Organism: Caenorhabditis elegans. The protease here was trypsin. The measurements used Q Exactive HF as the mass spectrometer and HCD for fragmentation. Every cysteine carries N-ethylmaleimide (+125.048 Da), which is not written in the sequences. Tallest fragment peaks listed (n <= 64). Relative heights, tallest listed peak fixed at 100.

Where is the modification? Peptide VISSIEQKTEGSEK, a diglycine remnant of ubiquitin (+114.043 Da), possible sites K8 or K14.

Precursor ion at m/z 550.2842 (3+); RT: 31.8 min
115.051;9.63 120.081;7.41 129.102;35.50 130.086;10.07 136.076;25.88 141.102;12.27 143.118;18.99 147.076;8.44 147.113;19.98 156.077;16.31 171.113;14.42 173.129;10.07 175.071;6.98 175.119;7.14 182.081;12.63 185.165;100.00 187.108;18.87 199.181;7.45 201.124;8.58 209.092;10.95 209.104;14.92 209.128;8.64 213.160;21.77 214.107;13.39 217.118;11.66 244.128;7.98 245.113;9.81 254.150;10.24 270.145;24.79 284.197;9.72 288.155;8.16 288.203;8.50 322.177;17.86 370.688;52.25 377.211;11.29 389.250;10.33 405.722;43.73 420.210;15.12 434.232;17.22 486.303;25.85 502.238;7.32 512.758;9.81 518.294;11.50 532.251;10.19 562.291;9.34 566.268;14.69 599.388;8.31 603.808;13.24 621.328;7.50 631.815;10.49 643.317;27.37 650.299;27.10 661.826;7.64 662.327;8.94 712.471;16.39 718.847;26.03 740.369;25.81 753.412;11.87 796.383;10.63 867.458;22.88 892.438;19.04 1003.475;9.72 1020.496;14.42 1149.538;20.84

Ion(s) y1 at 147.113, y4 at 420.210 and y6 at 650.299: match for K8, no match for K14. Site: K8. Peptide: VISSIEQK[GG]TEGSEK.

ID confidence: firm, 99%
Ion assignments: 129.102: y1-H2O | 130.086: y1-NH3 | 147.113: y1 | 185.165: a2 | 213.160: b2 | 270.145: internal ISS-H2O | 288.155: internal ISS | 420.210: y4 | 502.238: y8-NH3^2 | 566.268: y9-H2O^2 | 631.815: y10^2 | 650.299: y6 | 718.847: y12^2 | 892.438: y7 | 1003.475: y8-NH3 | 1020.496: y8 | 1149.538: y9